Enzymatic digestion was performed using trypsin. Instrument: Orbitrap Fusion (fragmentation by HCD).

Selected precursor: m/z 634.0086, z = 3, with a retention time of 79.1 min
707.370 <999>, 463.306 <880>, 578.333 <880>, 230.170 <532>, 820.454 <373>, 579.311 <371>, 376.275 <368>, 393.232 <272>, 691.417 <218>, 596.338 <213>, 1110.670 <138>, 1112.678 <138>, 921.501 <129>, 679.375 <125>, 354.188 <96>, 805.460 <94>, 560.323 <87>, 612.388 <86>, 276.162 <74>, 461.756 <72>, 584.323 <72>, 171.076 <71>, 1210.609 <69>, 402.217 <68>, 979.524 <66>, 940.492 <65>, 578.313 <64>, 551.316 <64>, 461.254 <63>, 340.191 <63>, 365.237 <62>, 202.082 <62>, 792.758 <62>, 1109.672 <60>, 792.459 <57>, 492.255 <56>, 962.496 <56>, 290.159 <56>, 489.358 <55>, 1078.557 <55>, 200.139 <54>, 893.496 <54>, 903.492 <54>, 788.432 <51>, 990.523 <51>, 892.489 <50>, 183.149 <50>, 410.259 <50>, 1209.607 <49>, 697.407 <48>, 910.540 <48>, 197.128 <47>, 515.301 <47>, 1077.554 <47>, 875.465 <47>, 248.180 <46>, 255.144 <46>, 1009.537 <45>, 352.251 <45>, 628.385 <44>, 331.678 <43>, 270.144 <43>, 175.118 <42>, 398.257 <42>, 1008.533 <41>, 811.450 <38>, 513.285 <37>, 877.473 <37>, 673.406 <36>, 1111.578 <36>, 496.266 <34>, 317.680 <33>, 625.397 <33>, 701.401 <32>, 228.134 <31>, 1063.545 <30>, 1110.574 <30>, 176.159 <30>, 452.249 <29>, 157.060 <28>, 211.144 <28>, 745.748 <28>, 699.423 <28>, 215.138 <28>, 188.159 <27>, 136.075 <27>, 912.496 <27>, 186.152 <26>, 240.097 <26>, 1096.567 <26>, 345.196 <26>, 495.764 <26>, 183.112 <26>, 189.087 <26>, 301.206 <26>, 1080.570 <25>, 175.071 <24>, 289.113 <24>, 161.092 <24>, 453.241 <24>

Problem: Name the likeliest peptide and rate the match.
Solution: (tmt)-YWQLTSSNLDSK(tmt)
Confidence: 0.99

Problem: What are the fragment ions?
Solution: y1 (376.28), y2 (463.31), y3 (578.33), y4 (691.42), y5 (805.46), y6 (892.49), y7 (979.52), y8 (1080.57), b1 (393.23), b2 (579.31), b3 (707.37), b4 (820.45), b5 (921.50), b6 (1008.53), b8 (1209.61), y3-18 (560.32), y4-18 (673.41), y5-17 (788.43), y6-17 (875.47), y7-17 (962.50), y8-17 (1063.55), b5-18 (903.49), b6-18 (990.52), b7-18 (1077.55), a1 (365.24), a2 (551.32), a3 (679.38), a4 (792.46), int. SS-18 (157.06), int. TS-28 (161.09), int. TS-18 (171.08), int. SS (175.07), int. TS (189.09), int. LT-18 (197.13), int. NL-28 (200.14), int. SN (202.08), int. LT (215.14), int. NL (228.13), int. SSN (289.11), Imm-Y (136.08), cleaved tag (230.17), y6 isotope (893.50), b6 isotope (1009.54), b7-18 isotope (1078.56), b8 isotope (1210.61)

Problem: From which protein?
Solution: Small ribosomal subunit protein uS13 (RpS18, P41094), residues 95 to 106 (not unique: other genes encoding it, 1).

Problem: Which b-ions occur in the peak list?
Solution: b1, b2, b3, b4, b5, b6 and b8.